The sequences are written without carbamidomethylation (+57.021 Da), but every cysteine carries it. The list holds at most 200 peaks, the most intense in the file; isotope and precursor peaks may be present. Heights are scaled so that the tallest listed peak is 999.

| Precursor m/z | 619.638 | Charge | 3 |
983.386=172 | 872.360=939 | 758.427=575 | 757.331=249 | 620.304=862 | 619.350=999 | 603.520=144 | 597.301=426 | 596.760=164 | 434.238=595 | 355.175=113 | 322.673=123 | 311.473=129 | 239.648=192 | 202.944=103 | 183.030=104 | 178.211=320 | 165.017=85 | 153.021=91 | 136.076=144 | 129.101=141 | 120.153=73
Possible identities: {"KLLQM[Oxidation]AGVQDCYTSAR": "90%"}
Mods: oxidation on M5
Molecular formula: C77H129N23O26S2
Matched intensity: 46%
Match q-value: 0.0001
Measured neutral mass: 1855.892 Da
Order not fixed by the main ion series: K1-G7, V8-Q9, T13-R16
Fragment ions: y7 (872.360); y4 (434.238); b7 (758.427); y5 (597.301); y6 (757.331); y8-NH3 (983.386); Imm-Y (136.076)

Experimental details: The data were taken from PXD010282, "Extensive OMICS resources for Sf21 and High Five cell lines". The study covers Spodoptera frugiperda and Trichoplusia ni. Sample details: strain: High Five; material: cells; extract: tryptic peptides, high pH reversed-phase prefractionated; method: MaxQuant Andromeda peak list, HCD FTMS. Protease: trypsin. Charge deconvolution was applied to those fragments whose charge was readable.